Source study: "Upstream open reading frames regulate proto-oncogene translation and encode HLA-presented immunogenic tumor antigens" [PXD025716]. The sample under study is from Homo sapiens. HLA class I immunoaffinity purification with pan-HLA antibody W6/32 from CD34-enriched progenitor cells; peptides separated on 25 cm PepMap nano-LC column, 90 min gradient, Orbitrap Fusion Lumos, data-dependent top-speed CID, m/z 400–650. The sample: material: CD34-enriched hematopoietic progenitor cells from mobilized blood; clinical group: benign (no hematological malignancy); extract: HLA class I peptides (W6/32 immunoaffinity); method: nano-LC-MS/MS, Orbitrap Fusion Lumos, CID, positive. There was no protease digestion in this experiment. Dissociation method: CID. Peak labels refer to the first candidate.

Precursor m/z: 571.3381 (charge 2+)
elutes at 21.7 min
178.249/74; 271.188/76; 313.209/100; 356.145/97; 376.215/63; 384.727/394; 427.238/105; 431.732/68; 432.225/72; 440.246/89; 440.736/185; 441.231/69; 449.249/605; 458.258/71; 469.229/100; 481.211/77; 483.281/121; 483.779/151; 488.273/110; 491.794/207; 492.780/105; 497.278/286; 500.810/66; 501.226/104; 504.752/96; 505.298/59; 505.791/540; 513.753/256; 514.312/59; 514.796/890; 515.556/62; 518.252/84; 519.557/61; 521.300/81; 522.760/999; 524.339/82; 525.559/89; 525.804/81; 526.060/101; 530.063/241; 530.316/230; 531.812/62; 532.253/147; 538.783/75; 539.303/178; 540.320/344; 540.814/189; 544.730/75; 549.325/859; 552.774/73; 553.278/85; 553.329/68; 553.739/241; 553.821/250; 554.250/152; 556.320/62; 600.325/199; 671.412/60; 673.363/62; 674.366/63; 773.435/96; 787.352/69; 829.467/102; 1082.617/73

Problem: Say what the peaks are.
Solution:
b7++: 449.25
b8++: 505.79
b6++: 384.73
b8-NH3++: 497.28
y5+: 600.33
b7-NH3++: 440.74
y7+: 829.47
b2+: 313.21
internal PEEL: 469.23
internal PEE: 356.15
b7-H2O++: 440.25
b4-H2O+: 524.34
b6-NH3++: 376.22

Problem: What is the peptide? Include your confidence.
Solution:
  RRKTPEELL 99%

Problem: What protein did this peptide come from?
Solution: Charged multivesicular body protein 2a (CHMP2A, O43633), residues 7 to 15.

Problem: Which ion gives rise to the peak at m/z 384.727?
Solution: You are looking at b6++ at m/z 384.727, which corresponds to the first 6 residues (RRKTPE), charge 2+.

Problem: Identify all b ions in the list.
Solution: b2, b6, b7 and b8.

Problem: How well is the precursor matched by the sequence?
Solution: m/z calculated: 571.3380. Resulting error: +0.1 ppm.